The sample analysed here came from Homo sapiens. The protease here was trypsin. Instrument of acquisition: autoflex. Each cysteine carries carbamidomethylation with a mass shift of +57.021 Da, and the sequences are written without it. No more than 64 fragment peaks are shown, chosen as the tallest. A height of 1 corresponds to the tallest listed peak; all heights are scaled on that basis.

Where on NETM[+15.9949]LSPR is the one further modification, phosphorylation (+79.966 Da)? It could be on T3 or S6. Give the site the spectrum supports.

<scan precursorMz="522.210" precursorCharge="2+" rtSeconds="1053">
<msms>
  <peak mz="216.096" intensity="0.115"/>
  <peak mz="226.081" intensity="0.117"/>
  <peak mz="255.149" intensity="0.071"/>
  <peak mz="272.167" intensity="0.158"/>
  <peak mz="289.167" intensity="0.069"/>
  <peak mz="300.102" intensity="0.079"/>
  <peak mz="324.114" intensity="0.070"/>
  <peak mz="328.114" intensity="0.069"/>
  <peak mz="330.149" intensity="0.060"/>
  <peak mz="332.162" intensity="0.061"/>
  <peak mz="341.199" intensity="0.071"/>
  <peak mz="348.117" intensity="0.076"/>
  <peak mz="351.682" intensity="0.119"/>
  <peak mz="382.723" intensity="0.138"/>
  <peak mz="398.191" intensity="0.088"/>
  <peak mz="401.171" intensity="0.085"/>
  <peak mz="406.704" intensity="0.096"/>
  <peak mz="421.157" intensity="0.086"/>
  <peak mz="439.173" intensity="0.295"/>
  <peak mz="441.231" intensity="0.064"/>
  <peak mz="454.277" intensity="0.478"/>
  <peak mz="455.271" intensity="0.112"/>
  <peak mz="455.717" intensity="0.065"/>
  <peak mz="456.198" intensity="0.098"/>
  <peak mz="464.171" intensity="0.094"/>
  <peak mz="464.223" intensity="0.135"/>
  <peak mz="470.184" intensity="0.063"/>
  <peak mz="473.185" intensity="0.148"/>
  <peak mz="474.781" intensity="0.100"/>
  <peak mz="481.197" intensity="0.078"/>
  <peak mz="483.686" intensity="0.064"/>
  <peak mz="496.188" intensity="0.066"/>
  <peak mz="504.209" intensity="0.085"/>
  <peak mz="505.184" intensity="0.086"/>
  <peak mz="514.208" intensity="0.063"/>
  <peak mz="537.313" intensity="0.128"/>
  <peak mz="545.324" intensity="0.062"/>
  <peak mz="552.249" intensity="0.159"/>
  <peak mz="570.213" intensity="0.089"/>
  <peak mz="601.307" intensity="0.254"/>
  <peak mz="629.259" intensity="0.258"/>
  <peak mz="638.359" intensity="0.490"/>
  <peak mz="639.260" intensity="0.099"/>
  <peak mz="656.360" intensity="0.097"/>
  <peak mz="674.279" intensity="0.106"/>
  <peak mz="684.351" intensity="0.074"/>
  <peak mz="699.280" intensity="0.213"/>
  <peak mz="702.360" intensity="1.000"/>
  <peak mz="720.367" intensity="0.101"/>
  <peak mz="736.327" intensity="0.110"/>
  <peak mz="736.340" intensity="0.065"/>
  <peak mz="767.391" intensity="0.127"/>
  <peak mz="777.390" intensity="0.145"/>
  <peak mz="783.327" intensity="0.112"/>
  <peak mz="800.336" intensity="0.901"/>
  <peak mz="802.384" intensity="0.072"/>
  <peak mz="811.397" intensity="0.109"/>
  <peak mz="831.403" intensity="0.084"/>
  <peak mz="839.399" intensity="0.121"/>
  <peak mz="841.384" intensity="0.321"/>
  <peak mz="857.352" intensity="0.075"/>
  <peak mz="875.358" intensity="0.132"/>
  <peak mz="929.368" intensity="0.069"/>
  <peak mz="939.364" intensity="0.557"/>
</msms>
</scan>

Take y3+ at 439.173, y4+ at 552.249 and y5+ at 699.280: this evidence fits S6 and not T3. The site is S6: NETM[+15.9949]LS[+79.9663]PR.

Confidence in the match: confident, 99%
Explained peaks: y2+ 272.167 | y3+ 439.173 | y4+ 552.249 | y5+ 699.280 | y6+ 800.336 | y7+ 929.368 | y2-NH3+ 255.149 | y3-H3PO4+ 341.199 | y3-H2O+ 421.157 | y4-H3PO4+ 454.277 | y5-H3PO4+ 601.307 | y6-H3PO4+ 702.360 | y6-CH4SO+ 736.327 | y6-H3PO4++ 351.682 | y7-H3PO4+ 831.403 | b2-H2O+ 226.081 | b3-NH3+ 328.114 | b6-H3PO4+ 674.279 | a2+ 216.096